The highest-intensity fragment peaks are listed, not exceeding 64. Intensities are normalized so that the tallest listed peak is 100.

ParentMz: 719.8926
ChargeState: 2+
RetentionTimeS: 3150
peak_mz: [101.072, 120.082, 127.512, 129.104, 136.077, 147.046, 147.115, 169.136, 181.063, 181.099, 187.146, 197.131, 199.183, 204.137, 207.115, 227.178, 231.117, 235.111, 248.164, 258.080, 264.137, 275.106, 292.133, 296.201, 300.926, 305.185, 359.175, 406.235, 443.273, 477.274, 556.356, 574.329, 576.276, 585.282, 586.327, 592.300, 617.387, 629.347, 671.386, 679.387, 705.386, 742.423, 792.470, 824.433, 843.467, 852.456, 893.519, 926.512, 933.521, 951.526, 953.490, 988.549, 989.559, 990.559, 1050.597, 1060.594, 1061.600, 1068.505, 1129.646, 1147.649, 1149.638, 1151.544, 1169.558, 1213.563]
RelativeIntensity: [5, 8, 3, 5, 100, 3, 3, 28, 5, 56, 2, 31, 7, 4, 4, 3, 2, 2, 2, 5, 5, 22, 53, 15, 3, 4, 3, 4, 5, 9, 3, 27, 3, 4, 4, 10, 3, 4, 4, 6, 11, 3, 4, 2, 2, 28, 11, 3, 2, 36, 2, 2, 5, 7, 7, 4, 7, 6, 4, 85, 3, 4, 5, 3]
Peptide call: YQPVVFLDATTGK
Match confidence: almost certain, 99%
Calculated monoisotopic mass: 1437.7504 Da
Precursor mass error: +14.1 ppm
Share of listed intensity explained: 73%
Bond coverage: 11 of 12
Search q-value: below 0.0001
Observed mass: 1437.771 Da
Peaks accounted for:
m/z 101.07: imm(Q)
m/z 120.08: imm(F)
m/z 129.10: y1-H2O
m/z 136.08: imm(Y)
m/z 147.12: y1
m/z 169.14: int. PV-CO
m/z 197.13: int. PV
m/z 204.14: y2
m/z 264.14: a2
m/z 275.11: b2-NH3
m/z 292.13: b2
m/z 296.20: int. PVV
m/z 305.19: y3
m/z 406.24: y4
m/z 443.27: int. PVVF
m/z 477.27: y5
m/z 556.36: int. PVVFL
m/z 574.33: y11²⁺
m/z 592.30: y6
m/z 629.35: y12-H2O²⁺
m/z 671.39: int. PVVFLD
m/z 705.39: y7
m/z 852.46: y8
m/z 933.52: y9-H2O
m/z 951.53: y9
m/z 1050.60: y10
m/z 1129.65: y11-H2O
m/z 1147.65: y11

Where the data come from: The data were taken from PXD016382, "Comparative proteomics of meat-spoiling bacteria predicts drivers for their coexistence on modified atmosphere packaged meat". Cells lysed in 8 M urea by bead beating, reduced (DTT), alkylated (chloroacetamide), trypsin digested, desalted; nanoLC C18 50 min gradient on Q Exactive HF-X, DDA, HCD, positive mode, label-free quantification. Conditions of this sample: material: bacterial cells; medium: meat simulation medium; time: exponential growth phase. Protein cleavage by trypsin. MS instrument: Q Exactive HF-X | fragmentation: HCD.